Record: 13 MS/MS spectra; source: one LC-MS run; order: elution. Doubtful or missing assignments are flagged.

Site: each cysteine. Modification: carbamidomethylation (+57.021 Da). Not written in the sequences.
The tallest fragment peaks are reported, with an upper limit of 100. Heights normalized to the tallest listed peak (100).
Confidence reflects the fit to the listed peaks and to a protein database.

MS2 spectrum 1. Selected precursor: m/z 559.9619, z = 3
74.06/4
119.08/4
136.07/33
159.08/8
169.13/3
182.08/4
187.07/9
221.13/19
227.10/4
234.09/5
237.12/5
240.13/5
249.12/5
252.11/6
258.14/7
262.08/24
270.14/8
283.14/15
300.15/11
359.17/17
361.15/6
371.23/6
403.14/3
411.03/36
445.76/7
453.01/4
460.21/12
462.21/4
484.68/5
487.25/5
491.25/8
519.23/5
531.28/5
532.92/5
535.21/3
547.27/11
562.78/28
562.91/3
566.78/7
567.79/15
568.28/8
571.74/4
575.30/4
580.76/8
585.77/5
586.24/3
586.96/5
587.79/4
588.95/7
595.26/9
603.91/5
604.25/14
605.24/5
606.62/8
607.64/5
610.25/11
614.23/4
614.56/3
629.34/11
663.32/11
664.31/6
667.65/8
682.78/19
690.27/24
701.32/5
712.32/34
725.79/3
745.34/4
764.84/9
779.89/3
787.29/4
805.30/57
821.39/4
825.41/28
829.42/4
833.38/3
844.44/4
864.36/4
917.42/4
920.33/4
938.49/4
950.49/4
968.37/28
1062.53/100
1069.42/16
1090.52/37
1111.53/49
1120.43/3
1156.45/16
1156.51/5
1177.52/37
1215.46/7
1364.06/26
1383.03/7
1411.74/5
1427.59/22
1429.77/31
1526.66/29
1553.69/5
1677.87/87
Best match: TFATPHGGGGPGAGPVAVK (about even, 60%)
Identified fragments: 1677.87 = precursor+ | 1090.52 = b13-H2O+ | 1429.77 = y17+ | 221.13 = a2+ | 629.34 = y15++ | 1411.74 = y17-H2O+ | 249.12 = b2+

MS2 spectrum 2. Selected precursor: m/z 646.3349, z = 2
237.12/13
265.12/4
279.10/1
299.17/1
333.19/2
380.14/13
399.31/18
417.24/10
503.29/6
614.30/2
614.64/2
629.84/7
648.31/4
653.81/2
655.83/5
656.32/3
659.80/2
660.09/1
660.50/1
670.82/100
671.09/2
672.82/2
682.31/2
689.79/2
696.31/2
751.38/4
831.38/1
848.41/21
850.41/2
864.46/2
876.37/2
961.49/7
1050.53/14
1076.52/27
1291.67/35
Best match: LQGELAYVNER (highly likely, 90%)
Protein match: Uncharacterized protein (CPM_1942, A0A1N5WWP1)
Identified fragments: 1291.67 = precursor+ | 1050.53 = y9+ | 751.38 = y6+ | 864.46 = y7+ | 299.17 = b3+

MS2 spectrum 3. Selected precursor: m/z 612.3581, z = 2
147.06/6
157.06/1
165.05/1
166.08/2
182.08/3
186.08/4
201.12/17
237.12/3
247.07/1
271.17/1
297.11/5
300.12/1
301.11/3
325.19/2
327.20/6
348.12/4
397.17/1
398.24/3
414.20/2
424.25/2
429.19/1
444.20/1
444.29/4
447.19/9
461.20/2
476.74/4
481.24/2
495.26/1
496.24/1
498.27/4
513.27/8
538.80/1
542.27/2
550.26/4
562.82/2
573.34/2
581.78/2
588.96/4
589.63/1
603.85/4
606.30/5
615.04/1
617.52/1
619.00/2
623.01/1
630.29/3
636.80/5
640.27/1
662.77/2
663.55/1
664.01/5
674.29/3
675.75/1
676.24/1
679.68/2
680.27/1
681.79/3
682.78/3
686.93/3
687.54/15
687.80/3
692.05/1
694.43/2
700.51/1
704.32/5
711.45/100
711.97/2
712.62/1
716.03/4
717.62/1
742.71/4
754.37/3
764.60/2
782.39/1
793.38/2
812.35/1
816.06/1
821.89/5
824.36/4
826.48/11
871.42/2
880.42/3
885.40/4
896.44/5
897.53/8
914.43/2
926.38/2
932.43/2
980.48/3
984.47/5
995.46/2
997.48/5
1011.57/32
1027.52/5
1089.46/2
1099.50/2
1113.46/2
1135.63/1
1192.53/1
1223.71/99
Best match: VLNADPGIGVIR (almost certain, 99%)
Protein match: Probable urocanate hydratase (hutU, A0A1N5WS62)
Identified fragments: 711.45 = y7+ | 1223.71 = precursor+ | 1011.57 = y10+ | 826.48 = y8+ | 897.53 = y9+ | 513.27 = b5+ | 327.20 = b3+ | 444.29 = y4+ | 603.85 = precursor-NH3++ | 398.24 = b4+ | 562.82 = y11++ | 414.20 = internal-LNAD | 325.19 = internal-PGIG | 694.43 = y7-NH3+ | 496.24 = b5-NH3+ | 271.17 = y2-NH3+ | 495.26 = b5-H2O+

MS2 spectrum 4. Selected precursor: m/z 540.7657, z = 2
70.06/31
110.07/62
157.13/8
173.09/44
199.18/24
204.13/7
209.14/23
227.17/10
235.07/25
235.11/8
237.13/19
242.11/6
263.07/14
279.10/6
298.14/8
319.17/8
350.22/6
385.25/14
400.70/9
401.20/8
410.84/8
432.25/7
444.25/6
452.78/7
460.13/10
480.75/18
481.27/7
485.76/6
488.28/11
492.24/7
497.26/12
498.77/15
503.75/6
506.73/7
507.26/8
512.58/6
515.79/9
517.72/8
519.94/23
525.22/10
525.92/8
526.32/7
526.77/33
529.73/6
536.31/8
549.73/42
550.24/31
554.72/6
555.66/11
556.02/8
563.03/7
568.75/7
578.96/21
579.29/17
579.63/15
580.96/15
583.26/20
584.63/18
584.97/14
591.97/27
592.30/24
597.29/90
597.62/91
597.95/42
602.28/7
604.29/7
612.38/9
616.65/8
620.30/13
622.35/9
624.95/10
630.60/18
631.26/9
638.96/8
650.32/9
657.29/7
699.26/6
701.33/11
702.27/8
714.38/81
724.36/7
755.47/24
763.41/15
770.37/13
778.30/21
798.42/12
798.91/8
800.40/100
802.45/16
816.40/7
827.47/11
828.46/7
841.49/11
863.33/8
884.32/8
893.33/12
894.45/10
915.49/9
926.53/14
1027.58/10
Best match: NLEEYLDGK (highly likely, 90%)
Identified fragments: 631.26 = b5-H2O+ | 319.17 = y3+ | 724.36 = y6+ | 204.13 = y2+ | 432.25 = y4+

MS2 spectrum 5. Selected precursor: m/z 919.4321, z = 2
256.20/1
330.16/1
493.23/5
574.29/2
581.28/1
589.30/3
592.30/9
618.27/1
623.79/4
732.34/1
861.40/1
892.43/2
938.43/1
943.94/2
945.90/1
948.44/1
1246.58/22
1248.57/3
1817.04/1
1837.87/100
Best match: SLEYVPNSPTMMNAGAR (highly likely, 90%)
Protein match: Vitamin B12-dependent ribonucleotide reductase (CPM_1941, A0A1N5WV52)
Identified fragments: 1837.87 = precursor+ | 1246.58 = y12+ | 592.30 = b5+ | 493.23 = b4+ | 623.79 = y12++ | 574.29 = b5-H2O+ | 330.16 = b3+ | 948.44 = y9+

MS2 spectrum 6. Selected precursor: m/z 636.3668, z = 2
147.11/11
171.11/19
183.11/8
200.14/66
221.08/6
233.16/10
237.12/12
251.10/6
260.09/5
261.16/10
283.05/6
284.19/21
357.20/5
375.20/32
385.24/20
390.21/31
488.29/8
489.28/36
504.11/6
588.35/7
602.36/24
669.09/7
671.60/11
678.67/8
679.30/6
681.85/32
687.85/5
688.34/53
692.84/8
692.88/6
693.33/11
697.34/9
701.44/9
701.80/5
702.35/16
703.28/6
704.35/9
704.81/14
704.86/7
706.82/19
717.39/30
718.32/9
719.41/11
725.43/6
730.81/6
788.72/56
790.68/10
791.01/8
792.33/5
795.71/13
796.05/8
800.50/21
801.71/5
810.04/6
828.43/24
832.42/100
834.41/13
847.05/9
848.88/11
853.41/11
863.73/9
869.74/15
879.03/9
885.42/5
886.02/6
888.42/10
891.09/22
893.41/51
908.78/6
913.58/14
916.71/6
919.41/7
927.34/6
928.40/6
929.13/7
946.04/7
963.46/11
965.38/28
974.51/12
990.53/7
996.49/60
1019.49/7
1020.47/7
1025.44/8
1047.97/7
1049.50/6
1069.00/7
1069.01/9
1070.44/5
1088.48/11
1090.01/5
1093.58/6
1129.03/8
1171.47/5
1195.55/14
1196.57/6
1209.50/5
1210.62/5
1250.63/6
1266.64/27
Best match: GSDVIVITAGLAR (highly likely, 90%)
Protein match: Malate dehydrogenase (CPM_0403, A0A1N5T270)
Identified fragments: 800.50 = y8+ | 913.58 = y9+ | 701.44 = y7+ | 588.35 = y6+ | 260.09 = b3+

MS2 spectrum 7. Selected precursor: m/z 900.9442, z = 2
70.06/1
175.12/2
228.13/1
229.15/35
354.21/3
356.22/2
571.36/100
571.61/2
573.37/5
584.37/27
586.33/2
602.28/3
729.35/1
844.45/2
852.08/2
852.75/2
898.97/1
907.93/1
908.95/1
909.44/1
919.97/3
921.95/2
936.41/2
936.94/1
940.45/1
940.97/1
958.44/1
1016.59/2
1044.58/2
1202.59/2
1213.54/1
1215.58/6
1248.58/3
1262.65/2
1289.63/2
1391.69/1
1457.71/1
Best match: MIVLEPDENEILEEK (about even, 60%)
Identified fragments: 1215.58 = y10+ | 586.33 = b5+ | 729.35 = y12++ | 909.44 = b8-H2O+ | 1457.71 = y12+ | 70.06 = Imm-P

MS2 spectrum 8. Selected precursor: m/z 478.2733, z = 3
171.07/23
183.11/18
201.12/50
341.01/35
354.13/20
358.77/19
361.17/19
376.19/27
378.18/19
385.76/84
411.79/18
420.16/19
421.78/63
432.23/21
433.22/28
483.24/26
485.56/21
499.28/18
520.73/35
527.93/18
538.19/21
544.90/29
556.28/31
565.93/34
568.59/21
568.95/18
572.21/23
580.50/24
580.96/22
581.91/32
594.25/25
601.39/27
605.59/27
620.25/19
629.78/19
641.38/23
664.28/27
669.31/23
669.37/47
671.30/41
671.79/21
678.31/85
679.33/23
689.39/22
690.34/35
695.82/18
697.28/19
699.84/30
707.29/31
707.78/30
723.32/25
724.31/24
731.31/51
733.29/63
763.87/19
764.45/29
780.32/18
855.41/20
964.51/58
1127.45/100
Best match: IRNDGLYLLDLK (highly likely, 90%)
Protein match: Small ribosomal subunit protein uS2 (rps2, A0A1N5TBS9)
Identified fragments: 669.37 = b6+ | 556.28 = b5+ | 764.45 = y6+ | 601.39 = y5+

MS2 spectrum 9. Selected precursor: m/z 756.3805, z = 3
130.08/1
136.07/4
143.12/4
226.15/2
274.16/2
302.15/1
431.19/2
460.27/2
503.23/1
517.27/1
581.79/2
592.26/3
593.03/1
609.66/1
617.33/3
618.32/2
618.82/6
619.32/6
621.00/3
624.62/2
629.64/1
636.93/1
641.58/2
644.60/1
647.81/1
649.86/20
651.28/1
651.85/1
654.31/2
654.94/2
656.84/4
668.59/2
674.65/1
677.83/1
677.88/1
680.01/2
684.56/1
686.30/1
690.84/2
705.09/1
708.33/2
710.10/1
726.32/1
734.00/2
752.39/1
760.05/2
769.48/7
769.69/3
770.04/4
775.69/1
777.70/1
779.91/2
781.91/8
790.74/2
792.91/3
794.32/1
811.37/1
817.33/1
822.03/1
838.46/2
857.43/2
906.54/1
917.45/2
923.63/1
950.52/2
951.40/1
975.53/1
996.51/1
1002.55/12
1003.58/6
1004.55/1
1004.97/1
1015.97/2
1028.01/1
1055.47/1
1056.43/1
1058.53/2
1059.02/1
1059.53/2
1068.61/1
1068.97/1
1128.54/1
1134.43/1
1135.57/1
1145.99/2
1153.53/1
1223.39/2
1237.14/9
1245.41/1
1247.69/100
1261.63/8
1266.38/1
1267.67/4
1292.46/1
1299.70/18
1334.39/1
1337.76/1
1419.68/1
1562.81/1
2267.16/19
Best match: YADELLPDPNAGNQPVLLEAK (highly likely, 90%)
Protein match: Nickel import system ATP-binding protein NikD (CSP5_0340, A0A1N5SSI7)
Identified fragments: 2267.16 = precursor+ | 781.91 = y15++ | 769.48 = y7+ | 619.32 = y12-NH3++ iso1 | 618.82 = y12-NH3++ | 592.26 = b5+ | 838.46 = y16++ | 460.27 = y4+ | 950.52 = y18-H2O++ | 1068.61 = y10+ | 1562.81 = y15+ | 1128.54 = b10+

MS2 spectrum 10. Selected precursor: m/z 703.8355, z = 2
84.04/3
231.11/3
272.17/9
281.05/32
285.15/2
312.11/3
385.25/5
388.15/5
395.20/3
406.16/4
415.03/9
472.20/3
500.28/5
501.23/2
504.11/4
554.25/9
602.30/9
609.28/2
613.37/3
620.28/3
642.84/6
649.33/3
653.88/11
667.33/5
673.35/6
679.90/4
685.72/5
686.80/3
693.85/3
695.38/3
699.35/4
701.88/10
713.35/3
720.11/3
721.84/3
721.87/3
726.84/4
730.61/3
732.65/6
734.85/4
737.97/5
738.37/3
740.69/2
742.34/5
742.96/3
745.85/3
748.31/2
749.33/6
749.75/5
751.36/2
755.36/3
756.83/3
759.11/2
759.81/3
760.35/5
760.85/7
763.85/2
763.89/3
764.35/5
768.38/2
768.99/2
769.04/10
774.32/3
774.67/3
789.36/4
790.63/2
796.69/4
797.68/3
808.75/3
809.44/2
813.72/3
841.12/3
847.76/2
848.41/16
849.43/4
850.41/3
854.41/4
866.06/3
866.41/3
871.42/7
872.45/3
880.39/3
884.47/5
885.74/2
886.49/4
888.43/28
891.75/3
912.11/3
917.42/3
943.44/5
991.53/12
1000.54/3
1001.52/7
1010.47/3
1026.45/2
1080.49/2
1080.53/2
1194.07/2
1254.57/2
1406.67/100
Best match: EFELCDIDLPR (highly likely, 90%)
Identified fragments: 1406.67 = precursor+ | 888.43 = y7+ | 272.17 = y2+ | 1001.52 = y8+ | 388.15 = b3-H2O+ | 500.28 = y4+ | 385.25 = y3+ | 406.16 = b3+ | 613.37 = y5+ | 501.23 = b4-H2O+

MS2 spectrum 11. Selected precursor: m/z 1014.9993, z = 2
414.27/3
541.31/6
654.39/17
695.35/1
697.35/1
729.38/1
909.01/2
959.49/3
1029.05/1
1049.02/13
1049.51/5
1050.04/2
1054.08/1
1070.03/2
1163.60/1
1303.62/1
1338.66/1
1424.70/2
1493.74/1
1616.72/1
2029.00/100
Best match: AYEAGINFIDTADAYPLGK (about even, 60%)
Identified fragments: 2029.00 = precursor+ | 414.27 = y4+ | 1424.70 = y13+ | 1163.60 = y11+

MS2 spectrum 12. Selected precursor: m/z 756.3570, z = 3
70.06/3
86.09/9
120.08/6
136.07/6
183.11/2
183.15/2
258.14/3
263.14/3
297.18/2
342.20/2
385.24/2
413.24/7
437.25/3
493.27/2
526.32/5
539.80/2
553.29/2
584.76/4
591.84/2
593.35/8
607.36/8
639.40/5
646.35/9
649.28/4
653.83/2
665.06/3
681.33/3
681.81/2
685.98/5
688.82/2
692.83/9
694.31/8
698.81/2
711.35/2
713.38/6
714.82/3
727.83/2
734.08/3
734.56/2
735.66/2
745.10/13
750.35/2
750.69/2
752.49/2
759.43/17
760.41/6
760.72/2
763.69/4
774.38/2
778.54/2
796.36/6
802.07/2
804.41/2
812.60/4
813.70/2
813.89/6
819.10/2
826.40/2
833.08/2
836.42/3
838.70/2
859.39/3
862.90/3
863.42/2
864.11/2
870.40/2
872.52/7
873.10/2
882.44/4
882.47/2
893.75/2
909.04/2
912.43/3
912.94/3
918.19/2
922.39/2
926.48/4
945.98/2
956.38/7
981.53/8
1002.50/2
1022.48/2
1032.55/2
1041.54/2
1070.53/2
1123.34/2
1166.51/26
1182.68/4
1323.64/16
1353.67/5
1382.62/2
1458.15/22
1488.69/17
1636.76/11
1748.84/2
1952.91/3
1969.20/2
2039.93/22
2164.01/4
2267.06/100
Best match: NLSEVCDYFVNDAFPAIHR (highly likely, 90%)
Protein match: Phosphoglycerate kinase (pgk, A0A1N5T4Z3)
Identified fragments: 2267.06 = precursor+ | 2039.93 = y17+ | 593.35 = y5+ | 120.08 = Imm-F | 926.48 = y8+ | 1952.91 = y16+ | 862.90 = y14++ | 912.43 = y15++ | 750.35 = precursor-H2O+++ | 297.18 = y5++

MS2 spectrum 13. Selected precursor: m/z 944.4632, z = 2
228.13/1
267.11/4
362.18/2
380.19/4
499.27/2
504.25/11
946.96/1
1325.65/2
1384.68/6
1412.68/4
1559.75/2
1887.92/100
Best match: NLTFSPTDVYFVPMKE (highly likely, 90%)
Protein match: Predicted nucleic-acid-binding protein containing a Zn-ribbon (CPM_1361, A0A1N5VF43)
Identified fragments: 1887.92 = precursor+ | 504.25 = y4+ | 1384.68 = b12+ | 1412.68 = y12+ | 1325.65 = y11+ | 1559.75 = y13+ | 228.13 = b2+

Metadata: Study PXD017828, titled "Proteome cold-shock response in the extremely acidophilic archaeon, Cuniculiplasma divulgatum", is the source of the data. The analysed material came from Cuniculiplasma divulgatum. Experimental condition: strain: S5 (JCM 30642T); material: cells; medium: modified DSMZ medium 88. Digested with trypsin.